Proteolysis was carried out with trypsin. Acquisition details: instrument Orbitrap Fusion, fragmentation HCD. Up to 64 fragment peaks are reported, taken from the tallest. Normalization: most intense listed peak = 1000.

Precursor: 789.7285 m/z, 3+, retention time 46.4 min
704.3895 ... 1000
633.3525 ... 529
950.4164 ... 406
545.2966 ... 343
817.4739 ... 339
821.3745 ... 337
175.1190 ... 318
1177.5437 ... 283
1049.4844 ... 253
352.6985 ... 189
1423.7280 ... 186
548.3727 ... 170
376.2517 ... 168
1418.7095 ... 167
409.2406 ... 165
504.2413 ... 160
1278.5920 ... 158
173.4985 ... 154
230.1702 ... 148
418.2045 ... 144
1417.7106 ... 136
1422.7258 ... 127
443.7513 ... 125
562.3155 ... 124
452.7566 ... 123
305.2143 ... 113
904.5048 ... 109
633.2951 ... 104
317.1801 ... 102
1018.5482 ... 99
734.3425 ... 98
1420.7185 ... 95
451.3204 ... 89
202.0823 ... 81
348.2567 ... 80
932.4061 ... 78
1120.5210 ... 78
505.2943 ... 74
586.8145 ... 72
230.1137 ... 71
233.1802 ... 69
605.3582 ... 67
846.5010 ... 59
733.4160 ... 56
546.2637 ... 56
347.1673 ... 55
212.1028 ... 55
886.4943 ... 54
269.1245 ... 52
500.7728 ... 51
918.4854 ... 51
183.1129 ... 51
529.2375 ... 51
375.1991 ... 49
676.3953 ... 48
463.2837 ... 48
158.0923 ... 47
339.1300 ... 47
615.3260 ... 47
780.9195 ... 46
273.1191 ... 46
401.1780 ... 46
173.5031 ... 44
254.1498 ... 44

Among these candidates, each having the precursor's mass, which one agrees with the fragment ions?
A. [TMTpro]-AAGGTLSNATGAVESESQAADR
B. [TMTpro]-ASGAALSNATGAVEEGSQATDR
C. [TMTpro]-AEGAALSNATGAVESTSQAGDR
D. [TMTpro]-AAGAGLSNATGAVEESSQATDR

Select C ([TMTpro]-AEGAALSNATGAVESTSQAGDR).

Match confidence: confident
Peak assignments: 175.1190 (y(1)); 347.1673 (y(3)); 418.2045 (y(4)); 546.2637 (y(5)); 633.2951 (y(6)); 734.3425 (y(7)); 821.3745 (y(8)); 950.4164 (y(9)); 1049.4844 (y(10)); 1120.5210 (y(11)); 1177.5437 (y(12)); 1278.5920 (y(13)); 376.2517 (b(1)); 505.2943 (b(2)); 562.3155 (b(3)); 633.3525 (b(4)); 704.3895 (b(5)); 817.4739 (b(6)); 904.5048 (b(7)); 1018.5482 (b(8)); 158.0923 (y(1)-NH3); 273.1191 (y(2)-NH3); 401.1780 (y(4)-NH3); 529.2375 (y(5)-NH3); 932.4061 (y(9)-H2O); 886.4943 (b(7)-H2O); 348.2567 (a(1)); 605.3582 (a(4)); 676.3953 (a(5)); 202.0823 (internal-SN); 212.1028 (internal-ATG-H2O); 230.1137 (internal-ATG); 305.2143 (cleaved tag)